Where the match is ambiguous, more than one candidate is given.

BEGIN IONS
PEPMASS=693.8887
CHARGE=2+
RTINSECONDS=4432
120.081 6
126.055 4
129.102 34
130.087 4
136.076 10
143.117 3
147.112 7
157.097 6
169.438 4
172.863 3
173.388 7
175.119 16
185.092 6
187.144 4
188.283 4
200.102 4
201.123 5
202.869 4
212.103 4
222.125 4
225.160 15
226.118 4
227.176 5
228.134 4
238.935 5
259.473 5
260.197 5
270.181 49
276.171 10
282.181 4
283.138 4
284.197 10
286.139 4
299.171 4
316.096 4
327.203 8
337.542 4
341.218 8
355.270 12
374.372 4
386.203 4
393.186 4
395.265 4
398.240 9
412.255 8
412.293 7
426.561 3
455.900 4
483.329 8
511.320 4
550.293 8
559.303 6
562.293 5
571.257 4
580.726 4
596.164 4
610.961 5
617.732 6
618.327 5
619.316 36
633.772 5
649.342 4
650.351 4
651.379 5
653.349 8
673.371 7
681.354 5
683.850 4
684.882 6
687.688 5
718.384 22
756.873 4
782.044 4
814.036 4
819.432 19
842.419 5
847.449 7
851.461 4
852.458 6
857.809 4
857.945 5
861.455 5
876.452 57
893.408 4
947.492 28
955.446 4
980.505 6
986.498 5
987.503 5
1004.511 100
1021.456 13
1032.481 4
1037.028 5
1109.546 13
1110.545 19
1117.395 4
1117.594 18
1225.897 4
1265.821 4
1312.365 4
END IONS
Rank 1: VGLLGAGTVGSQTAR [high, 99%]
Monoisotopic mass: 1385.7627 Da; Error: +0.1 ppm; Backbone bonds with an ion: 10 of 14; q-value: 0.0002; Precursor neutral mass: 1385.763 Da; Order taken from the database: V1-G2, S11-A14
Ion assignments: {"129.102": "a2+", "157.097": "b2+", "175.119": "y1+", "201.123": "internal-TV", "227.176": "internal-LL", "270.181": "b3+", "284.197": "internal-GLL", "299.171": "internal-LGAG", "341.218": "internal-GLLG", "483.329": "a6+", "511.320": "b6+", "550.293": "y12-H2O++", "559.303": "y12++", "562.293": "y5+", "619.316": "y6+", "651.379": "b8-H2O+", "684.882": "p-H2O++", "718.384": "y7+", "819.432": "y8+", "876.452": "y9+", "947.492": "y10+", "986.498": "y11-H2O+", "987.503": "y11-H2O+ 13C", "1004.511": "y11+", "1117.594": "y12+"}

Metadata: Digestion was done with trypsin. Tandem mass spectra were obtained on Orbitrap Fusion by means of HCD fragmentation.